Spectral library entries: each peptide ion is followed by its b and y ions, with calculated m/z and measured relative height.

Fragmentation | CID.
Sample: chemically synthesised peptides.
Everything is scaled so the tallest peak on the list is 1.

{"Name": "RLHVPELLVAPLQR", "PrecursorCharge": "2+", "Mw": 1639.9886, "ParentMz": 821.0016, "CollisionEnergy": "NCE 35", "peaks": {"1484.895": [0.18, "y13+"], "1466.884": [0.23, "b13+"], "1371.811": [0.21, "y12+"], "1338.826": [0.08, "b12+"], "1234.752": [0.17, "y11+"], "1225.742": [0.01, "b11+"], "1135.683": [1.00, "y10+"], "1128.689": [0.59, "b10+"], "1057.652": [0.27, "b9+"], "1038.631": [0.03, "y9+"], "958.583": [0.12, "b8+"], "909.588": [0.37, "y8+"], "845.499": [0.07, "b7+"], "796.504": [0.09, "y7+"], "742.951": [0.03, "y13++"], "732.415": [0.31, "b6+"], "686.409": [0.05, "y12++"], "683.420": [0.06, "y6+"], "669.916": [0.02, "b12++"], "613.374": [0.02, "b11++"], "603.373": [0.03, "b5+"], "584.352": [0.10, "y5+"], "568.345": [0.03, "y10++"], "564.848": [0.04, "b10++"], "529.329": [0.05, "b9++"], "513.314": [0.16, "y4+"], "506.320": [0.18, "b4+"], "479.795": [0.13, "b8++"], "455.298": [0.01, "y8++"], "423.253": [0.05, "b7++"], "416.262": [0.01, "y3+"], "407.251": [0.06, "b3+"], "398.756": [0.01, "y7++"], "303.178": [0.02, "y2+"], "270.192": [0.02, "b2+"]}}

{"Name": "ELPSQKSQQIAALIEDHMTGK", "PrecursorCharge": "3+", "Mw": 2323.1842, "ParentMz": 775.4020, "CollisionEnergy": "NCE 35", "peaks": {"1641.827": [0.01, "y15+"], "1507.848": [0.01, "b14+"], "1426.736": [0.01, "y13+"], "1394.764": [0.06, "b13+"], "1298.677": [0.07, "y12+"], "1281.680": [0.04, "b12+"], "1210.643": [0.07, "b11+"], "1185.593": [0.39, "y11+"], "1139.605": [0.08, "b10+"], "1114.556": [0.51, "y10+"], "1098.078": [0.12, "y20++"], "1089.547": [0.29, "b20++"], "1061.036": [0.20, "b19++"], "1043.519": [0.58, "y9+"], "1026.521": [0.22, "b9+"], "1010.512": [0.26, "b18++"], "993.010": [0.16, "y18++"], "949.494": [0.15, "y17++"], "944.992": [0.12, "b17++"], "930.435": [0.99, "y8+"], "898.463": [0.14, "b8+"], "885.464": [0.31, "y16++"], "876.462": [0.17, "b16++"], "821.417": [0.18, "y15++"], "817.351": [1.00, "y7+"], "777.901": [0.01, "y14++"], "770.404": [0.02, "b7+"], "754.428": [0.29, "b14++"], "713.872": [0.10, "y13++"], "697.886": [0.45, "b13++"], "683.372": [0.22, "b6+"], "641.344": [0.50, "b12++"], "605.825": [0.13, "b11++"], "593.300": [0.20, "y11++"], "573.281": [0.30, "y5+"], "570.306": [0.09, "b10++"], "557.782": [0.14, "y10++"], "555.277": [0.12, "b5+"], "522.263": [0.19, "y9++"], "513.764": [0.08, "b9++"], "465.721": [0.10, "y8++"], "449.735": [0.10, "b8++"], "436.222": [0.15, "y4+"], "427.219": [0.08, "b4+"], "409.179": [0.07, "y7++"], "342.190": [0.01, "b6++"], "340.187": [0.04, "b3+"], "305.182": [0.11, "y3+"], "287.144": [0.01, "y5++"], "243.134": [0.09, "b2+"]}}

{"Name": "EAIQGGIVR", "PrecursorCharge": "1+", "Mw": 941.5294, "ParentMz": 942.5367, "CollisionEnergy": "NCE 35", "peaks": {"813.494": [1.00, "y8+"], "768.425": [0.04, "b8+"], "742.457": [0.05, "y7+"], "669.357": [0.09, "b7+"], "629.373": [0.04, "y6+"], "556.273": [0.08, "b6+"], "501.314": [0.09, "y5+"], "499.251": [0.02, "b5+"], "444.293": [0.04, "y4+"], "442.230": [0.02, "b4+"], "387.271": [0.01, "y3+"], "314.171": [0.02, "b3+"], "274.187": [0.01, "y2+"]}}

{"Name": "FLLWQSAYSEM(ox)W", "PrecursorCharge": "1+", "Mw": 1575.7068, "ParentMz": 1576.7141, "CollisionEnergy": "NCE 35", "peaks": {"1429.646": [0.01, "y11+"], "1372.624": [1.00, "b11+"], "1316.562": [0.23, "y10+"], "1225.589": [0.54, "b10+"], "1203.478": [0.61, "y9+"], "1096.546": [0.27, "b9+"], "1017.398": [0.31, "y8+"], "1009.514": [0.72, "b8+"], "889.340": [0.44, "y7+"], "846.451": [0.23, "b7+"], "802.308": [0.16, "y6+"], "775.414": [0.08, "b6+"], "731.271": [0.22, "y5+"], "688.382": [0.10, "b5+"], "568.207": [0.05, "y4+"], "560.323": [0.03, "b4+"], "481.175": [0.01, "y3+"]}}

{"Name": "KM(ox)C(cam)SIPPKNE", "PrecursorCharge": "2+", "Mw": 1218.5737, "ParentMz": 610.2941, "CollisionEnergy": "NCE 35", "peaks": {"1091.486": [0.10, "y9+"], "1072.528": [0.03, "b9+"], "958.485": [0.09, "b8+"], "944.451": [0.06, "y8+"], "830.390": [0.02, "b7+"], "784.420": [0.04, "y7+"], "733.337": [0.06, "b6+"], "697.388": [0.02, "y6+"], "636.284": [0.55, "b5+"], "584.304": [1.00, "y5+"], "546.247": [0.08, "y9++"], "536.768": [0.32, "b9++"], "523.200": [0.05, "b4+"], "487.251": [0.08, "y4+"], "479.746": [0.02, "b8++"], "472.729": [0.01, "y8++"], "436.168": [0.02, "b3+"], "415.699": [0.01, "b7++"], "392.714": [0.01, "y7++"], "390.198": [0.03, "y3+"], "367.172": [0.01, "b6++"], "349.198": [0.01, "y6++"], "276.138": [0.03, "b2+"], "262.103": [0.05, "y2+"]}}

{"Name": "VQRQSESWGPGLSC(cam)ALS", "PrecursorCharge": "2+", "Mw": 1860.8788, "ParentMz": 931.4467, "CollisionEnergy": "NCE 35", "peaks": {"1643.760": [0.02, "b15+"], "1634.759": [0.03, "y15+"], "1572.722": [0.02, "b14+"], "1478.658": [0.03, "y14+"], "1412.692": [0.12, "b13+"], "1350.599": [0.04, "y13+"], "1325.660": [0.45, "b12+"], "1263.567": [0.04, "y12+"], "1212.576": [0.06, "b11+"], "1155.554": [0.03, "b10+"], "1134.525": [0.22, "y11+"], "1058.501": [0.51, "b9+"], "1047.493": [0.22, "y10+"], "1001.480": [0.96, "b8+"], "881.912": [0.02, "y16++"], "878.925": [1.00, "b16++"], "861.413": [1.00, "y9+"], "817.883": [0.10, "y15++"], "815.401": [0.30, "b7+"], "804.392": [0.54, "y8+"], "786.865": [0.09, "b14++"], "728.369": [0.37, "b6+"], "707.339": [0.04, "y7+"], "663.333": [0.02, "b12++"], "650.318": [0.02, "y6+"], "606.791": [0.01, "b11++"], "599.326": [0.07, "b5+"], "578.281": [0.01, "b10++"], "537.234": [0.08, "y5+"], "512.294": [0.06, "b4+"], "501.244": [0.01, "b8++"], "450.202": [0.05, "y4+"], "384.235": [0.03, "b3+"], "290.171": [0.01, "y3+"]}}

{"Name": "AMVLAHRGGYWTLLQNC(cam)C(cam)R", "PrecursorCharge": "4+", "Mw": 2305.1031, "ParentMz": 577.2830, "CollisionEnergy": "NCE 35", "peaks": {"1343.668": [0.01, "b12+"], "1056.541": [0.01, "b10+"], "986.488": [0.01, "b17++"], "963.450": [0.01, "y7+"], "910.925": [0.01, "y14++"], "906.472": [0.02, "b16++"], "893.477": [0.01, "b9+"], "850.366": [0.05, "y6+"], "849.451": [0.10, "b15++"], "842.396": [0.01, "y13++"], "836.456": [0.01, "b8+"], "785.422": [0.36, "b14++"], "779.435": [0.01, "b7+"], "764.345": [0.02, "y12++"], "745.696": [0.01, "y18+++"], "737.282": [0.25, "y5+"], "735.834": [0.02, "y11++"], "728.880": [1.00, "b13++"], "707.324": [0.03, "y10++"], "702.016": [0.03, "y17+++"], "672.338": [0.15, "b12++"], "668.993": [0.02, "y16+++"], "657.994": [0.07, "b17+++"], "631.298": [0.01, "y15+++"], "625.792": [0.01, "y9++"], "623.333": [0.01, "b6+"], "621.814": [0.01, "b11++"], "609.223": [0.32, "y4+"], "607.619": [0.02, "y14+++"], "604.651": [0.08, "b16+++"], "566.636": [0.12, "b15+++"], "561.933": [0.03, "y13+++"], "532.752": [0.02, "y8++"], "528.774": [0.02, "b10++"], "523.950": [0.43, "b14+++"], "495.180": [0.08, "y3+"], "486.274": [0.05, "b5+"], "486.255": [0.05, "b13+++"], "482.229": [0.02, "y7++"], "448.561": [0.02, "b12+++"], "447.242": [0.02, "b9++"], "425.687": [0.11, "y6++"], "415.237": [0.01, "b4+"], "390.221": [0.01, "b7++"], "369.145": [0.09, "y5++"], "352.852": [0.01, "b10+++"], "335.150": [0.04, "y2+"], "312.170": [0.01, "b6++"], "305.115": [0.03, "y4++"], "302.153": [0.01, "b3+"], "298.497": [0.01, "b9+++"], "279.490": [0.01, "b8+++"], "260.483": [0.02, "b7+++"], "248.094": [0.01, "y3++"], "203.085": [0.01, "b2+"], "175.119": [0.01, "y1+"]}}

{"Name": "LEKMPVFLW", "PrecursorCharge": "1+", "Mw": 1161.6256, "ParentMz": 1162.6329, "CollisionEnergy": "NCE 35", "peaks": {"1049.549": [0.01, "y8+"], "958.543": [1.00, "b8+"], "920.506": [0.17, "y7+"], "845.459": [0.23, "b7+"], "792.411": [0.15, "y6+"], "698.391": [0.13, "b6+"], "661.371": [0.42, "y5+"], "599.322": [0.03, "b5+"], "564.318": [0.01, "y4+"], "502.269": [0.05, "b4+"], "465.250": [0.03, "y3+"], "371.229": [0.02, "b3+"]}}

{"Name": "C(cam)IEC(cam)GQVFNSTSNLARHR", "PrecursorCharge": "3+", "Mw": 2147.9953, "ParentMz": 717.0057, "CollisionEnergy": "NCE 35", "peaks": {"1837.832": [0.01, "b16+"], "1497.610": [0.01, "b13+"], "1195.487": [0.01, "b10+"], "1155.598": [0.01, "y10+"], "1108.455": [0.01, "b9+"], "1041.555": [0.01, "y9+"], "994.990": [0.03, "y17++"], "994.412": [0.01, "b8+"], "987.949": [0.01, "b17++"], "954.523": [0.01, "y8+"], "938.448": [1.00, "y16++"], "919.420": [0.01, "b16++"], "873.926": [0.43, "y15++"], "853.475": [0.01, "y7+"], "847.344": [0.02, "b7+"], "793.911": [0.23, "y14++"], "766.443": [0.01, "y6+"], "765.400": [0.05, "y13++"], "748.275": [0.02, "b6+"], "701.371": [0.10, "y12++"], "651.837": [0.12, "y11++"], "620.217": [0.03, "b5+"], "578.302": [0.03, "y10++"], "563.195": [0.01, "b4+"], "539.316": [0.01, "y4+"], "521.281": [0.01, "y9++"], "468.279": [0.01, "y3+"], "427.241": [0.02, "y7++"], "403.165": [0.04, "b3+"], "312.178": [0.01, "y2+"], "274.122": [0.06, "b2+"], "270.162": [0.01, "y4++"]}}